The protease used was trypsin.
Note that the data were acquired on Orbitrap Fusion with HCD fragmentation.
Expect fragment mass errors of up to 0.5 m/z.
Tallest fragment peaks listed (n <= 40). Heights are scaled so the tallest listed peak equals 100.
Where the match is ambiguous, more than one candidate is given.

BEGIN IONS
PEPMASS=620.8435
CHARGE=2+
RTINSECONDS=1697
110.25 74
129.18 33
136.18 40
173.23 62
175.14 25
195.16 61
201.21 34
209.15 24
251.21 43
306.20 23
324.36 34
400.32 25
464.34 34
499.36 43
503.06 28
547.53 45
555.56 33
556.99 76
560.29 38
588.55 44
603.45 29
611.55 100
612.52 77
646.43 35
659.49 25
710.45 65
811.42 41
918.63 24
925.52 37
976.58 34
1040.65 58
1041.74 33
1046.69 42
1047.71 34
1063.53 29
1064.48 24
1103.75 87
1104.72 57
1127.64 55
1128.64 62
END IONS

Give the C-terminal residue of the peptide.
K, lysine.

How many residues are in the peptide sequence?
A total of 10 residues.

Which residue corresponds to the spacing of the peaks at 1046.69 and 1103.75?
The match is glycine (G): gap 57.06, residue mass 57.02.

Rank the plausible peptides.
HGEYLQIRPK (confidence 99%)

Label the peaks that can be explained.
y(3)+	400.32
y(8)+	1046.69
y(9)+	1103.75
b(2)+	195.16
b(3)+	324.36
y(1)-H2O+	129.18
b(3)-H2O+	306.20
imm. Y	136.18
y(8)+ iso1	1047.71
y(9)+ iso1	1104.72